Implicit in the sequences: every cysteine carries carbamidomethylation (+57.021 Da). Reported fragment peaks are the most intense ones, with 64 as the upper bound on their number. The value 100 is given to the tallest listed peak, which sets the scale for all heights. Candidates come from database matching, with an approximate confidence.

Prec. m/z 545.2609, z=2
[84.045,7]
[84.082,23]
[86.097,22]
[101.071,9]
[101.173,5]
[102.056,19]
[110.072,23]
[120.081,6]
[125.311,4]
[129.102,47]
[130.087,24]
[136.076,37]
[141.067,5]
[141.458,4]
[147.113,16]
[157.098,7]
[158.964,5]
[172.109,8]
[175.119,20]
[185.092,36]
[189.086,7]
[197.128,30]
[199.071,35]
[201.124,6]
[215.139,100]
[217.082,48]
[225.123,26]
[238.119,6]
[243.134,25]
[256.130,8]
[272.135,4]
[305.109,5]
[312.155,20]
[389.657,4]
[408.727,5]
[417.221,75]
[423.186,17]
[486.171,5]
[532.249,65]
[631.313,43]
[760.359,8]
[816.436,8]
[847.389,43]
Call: ELSEVDGANR - 0.99
Modifications: none
Elemental formula: C43H72N14O19
Explained intensity: 62%
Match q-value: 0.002
Organism: Verticillium dahliae
Observed mass: 1088.507 Da
Termini: one end was not made by the enzyme
Order not shown by the fragments: E1-L2, G7-N9
Identified fragments: immonium E-H2O at 84.045, immonium L/I at 86.097, a1 at 102.056, y1 at 175.119, int(SE-CO) at 189.086, int(SE-H2O) at 199.071, int(LS) at 201.124, a2 at 215.139, int(SE) at 217.082, b2-H2O at 225.123, b2 at 243.134, y2-NH3 at 272.135, b3-H2O at 312.155, y4 at 417.221, y5 at 532.249, y6 at 631.313, y7 at 760.359, y8 at 847.389

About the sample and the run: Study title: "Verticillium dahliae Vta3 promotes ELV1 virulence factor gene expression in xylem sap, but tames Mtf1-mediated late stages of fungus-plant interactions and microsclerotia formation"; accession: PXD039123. Source species: Verticillium dahliae JR2. The sample: strain: JR2; material: mycelium; medium: potato dextrose medium; time: 5 days growth; extract: GFP-Trap pull-down eluate. Digestion protease: trypsin. Instrument = Q Exactive HF. Note that fragments of known charge are reported as if singly charged.